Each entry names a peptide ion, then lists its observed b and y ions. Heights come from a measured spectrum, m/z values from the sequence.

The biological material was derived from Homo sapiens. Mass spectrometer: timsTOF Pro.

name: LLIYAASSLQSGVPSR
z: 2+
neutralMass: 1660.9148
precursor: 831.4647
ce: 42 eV
mz_array: [227.1754,340.2595,359.2037,458.2722,503.3228,515.2936,574.3599,602.3256,645.3970,730.3842,732.4291,819.4611,843.4683,930.5003,932.5452,1017.5323,1088.5695,1147.6357,1159.6066,1322.6699,1435.7540]
intensity_array: [42,48,96,50,29,43,39,42,33,100,39,40,58,86,31,96,77,28,76,27,54]
ion: ["b2","b3","y3","y4","b4","y5","b5","y6","b6","y7","b7","b8","y8","y9","b9","y10","y11","b11","y12","y13","y14"]

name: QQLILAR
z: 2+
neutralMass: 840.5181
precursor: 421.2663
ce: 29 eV
mz_array: [246.1561,359.2401,370.2085,472.3242,585.4083,713.4669]
intensity_array: [26,72,12,36,100,27]
ion: ["y2","y3","b3","y4","y5","y6"]

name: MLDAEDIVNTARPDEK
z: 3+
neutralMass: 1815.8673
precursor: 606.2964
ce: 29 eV
mz_array: [245.1318,360.1588,465.7356,488.2351,629.3253,644.3362,693.8466,715.3734,729.3652,786.8787,816.4210,843.4207,930.4639,1029.5323]
intensity_array: [54,61,68,71,100,43,14,23,56,90,47,51,55,28]
ion: ["b2","b3","y8^2+","y4","y11^2+","y5","y12^2+","y6","y13^2+","y14^2+","y7","y15^2+","y8","y9"]

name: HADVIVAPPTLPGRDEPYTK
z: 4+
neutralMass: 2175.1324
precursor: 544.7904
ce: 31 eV
mz_array: [324.1302,423.1987,508.2766,531.7643,536.2827,635.3511,637.3192,638.8303,687.3566,706.3882,735.8830,771.4016,1001.5414,1062.5215,1276.6532,1373.7059]
intensity_array: [39,31,42,100,40,37,22,35,34,31,63,30,40,30,40,13]
ion: ["b3","b4","y4","y9^2+","b5","b6","y5","y11^2+","y12^2+","b7","y13^2+","y14^2+","b10","y9","y11","y12"]

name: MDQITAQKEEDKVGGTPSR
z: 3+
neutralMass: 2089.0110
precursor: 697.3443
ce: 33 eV
mz_array: [247.0747,375.1333,401.2325,488.2173,517.2729,574.2944,589.2650,651.8361,660.3021,673.3628,715.8654,751.3839,758.8692,801.9077,858.4498,916.4847,1045.4983,1045.5272,1174.5698]
intensity_array: [63,45,100,43,61,74,52,59,40,52,51,60,47,81,80,7,77,64,64]
ion: ["b2","b3","y8^2+","b4","y5","y6","b5","y12^2+","b6","y7","y13^2+","y14^2+","b13^2+","y15^2+","y16^2+","y9","b9","y10","y11"]

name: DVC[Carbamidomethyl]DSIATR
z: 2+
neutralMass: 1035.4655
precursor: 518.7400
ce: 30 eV
mz_array: [276.1666,347.2037,460.2878,547.3198,662.3468,822.3774]
intensity_array: [41,43,100,66,71,31]
ion: ["y2","y3","y4","y5","y6","y7"]

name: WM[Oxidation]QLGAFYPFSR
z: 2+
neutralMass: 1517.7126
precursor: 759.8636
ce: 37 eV
mz_array: [334.1220,462.1806,506.2722,575.2646,632.2861,669.3355,816.4039,850.3916,887.4410,944.4625,1013.4550,1057.5465,1185.6051,1344.6082]
intensity_array: [70,55,36,69,38,84,100,75,35,72,35,49,65,49]
ion: ["b2","b3","y4","b4","b5","y5","y6","b7","y7","y8","b8","y9","y10","b11"]

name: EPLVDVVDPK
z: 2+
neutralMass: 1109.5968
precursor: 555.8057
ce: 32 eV
mz_array: [244.1656,359.1925,439.2551,458.2609,554.2820,557.3293,653.3505,672.3563,771.4247,867.4458,884.5088,981.5615]
intensity_array: [43,47,50,42,100,35,34,66,98,16,53,35]
ion: ["y2","y3","b4","y4","b5","y5","b6","y6","y7","b8","y8","y9"]

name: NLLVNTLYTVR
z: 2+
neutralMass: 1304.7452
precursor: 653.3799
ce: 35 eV
mz_array: [228.1343,341.2183,375.2350,440.2867,538.2984,651.3824,752.4301,866.4730,965.5414,1078.6255]
intensity_array: [68,35,63,28,61,43,75,41,100,55]
ion: ["b2","b3","y3","b4","y4","y5","y6","y7","y8","y9"]

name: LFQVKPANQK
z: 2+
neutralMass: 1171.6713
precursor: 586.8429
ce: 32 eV
mz_array: [261.1598,389.2143,389.2183,460.2514,488.2867,784.4676,784.4716,912.5261,1059.5946]
intensity_array: [9,3,12,13,8,100,45,23,3]
ion: ["b2","y3","b3","y4","b4","y7","b7","y8","y9"]

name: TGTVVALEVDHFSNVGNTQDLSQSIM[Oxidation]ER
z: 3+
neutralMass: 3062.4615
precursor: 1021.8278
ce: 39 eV
mz_array: [651.3130,747.8463,779.3716,785.3990,866.4036,921.4551,979.4877,1039.9817,1094.5146]
intensity_array: [23,62,40,23,50,100,73,50,40]
ion: ["y5","y13^2+","y6","b15^2+","y7","b18^2+","y8","y18^2+","y9"]

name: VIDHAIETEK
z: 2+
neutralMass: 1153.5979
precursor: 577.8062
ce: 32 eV
mz_array: [377.2031,465.2456,506.2457,536.2827,619.3297,690.3668,778.4094,827.4258,879.4570,942.4527]
intensity_array: [77,42,61,100,48,54,41,48,58,43]
ion: ["y3","b4","y4","b5","y5","y6","b7","y7","b8","y8"]

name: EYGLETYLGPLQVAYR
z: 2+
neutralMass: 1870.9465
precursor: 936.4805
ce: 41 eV
mz_array: [463.2187,508.2878,846.4832,856.3723,903.5047,969.4564,1016.5887,1026.4779,1280.6997]
intensity_array: [100,49,34,57,34,56,37,58,51]
ion: ["b4","y4","y7","b7","y8","b8","y9","b9","y11"]

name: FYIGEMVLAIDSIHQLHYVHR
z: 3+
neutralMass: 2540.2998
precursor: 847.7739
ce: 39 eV
mz_array: [311.1390,312.1779,424.2231,481.2445,574.3096,610.2872,645.3467,702.8602,711.3685,759.4022,794.9208,795.4053,824.4526,840.3961,851.4628,900.9970,952.5112,953.4801,966.5173,1024.5172,1031.0386,1059.5493,1089.5701,1116.0913,1137.6013,1202.6542,1404.7131,1517.7971]
intensity_array: [45,36,42,33,19,30,34,58,41,38,56,100,25,4,35,24,32,70,33,32,27,40,21,23,20,25,34,38]
ion: ["b2","y2","b3","b4","y4","b5","y10^2+","y11^2+","y5","y12^2+","y13^2+","b14^2+","y6","b7","y14^2+","y15^2+","y7","b8","y16^2+","b9","y17^2+","y18^2+","y8","y19^2+","b10","y9","y11","y12"]